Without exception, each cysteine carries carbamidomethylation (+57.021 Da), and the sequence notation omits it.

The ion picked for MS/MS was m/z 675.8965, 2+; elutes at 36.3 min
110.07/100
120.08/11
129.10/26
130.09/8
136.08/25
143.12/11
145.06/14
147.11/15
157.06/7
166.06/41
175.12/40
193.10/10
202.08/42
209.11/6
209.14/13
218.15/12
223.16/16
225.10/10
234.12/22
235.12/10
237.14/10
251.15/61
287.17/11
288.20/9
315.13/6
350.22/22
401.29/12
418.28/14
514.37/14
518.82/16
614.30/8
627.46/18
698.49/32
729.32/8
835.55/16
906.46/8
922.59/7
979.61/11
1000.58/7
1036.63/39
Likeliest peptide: SGGLGGSHALLLLR (prob. 99%)
PTMs: none
Molecular formula: C59H103N19O17
Monoisotopic mass: 1349.7779 Da
Protein: Leucine-rich PPR motif-containing protein, mitochondrial (LRPPRC, P42704)
Position in protein: 115-128
Observed mass: 1349.778 Da
Interpreted peaks: 175.12 (y1), 288.20 (y2), 401.29 (y3), 514.37 (y4), 627.46 (y5), 698.49 (y6), 835.55 (y7), 418.28 (y7^2+), 922.59 (y8), 979.61 (y9), 1036.63 (y10), 518.82 (y10^2+), 145.06 (b2), 202.08 (b3), 209.11 (HA internal), 225.10 (SH internal), 110.07 (Imm-H)

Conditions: Sampled organism(s): Homo sapiens. Experimental condition: material: in vitro kinase reaction (recombinant GST-HIF1a); treatment: kinase: PLK1 T210D (active). Enzymatic digestion was performed using trypsin. Spectra from Q Exactive, fragmentation method HCD.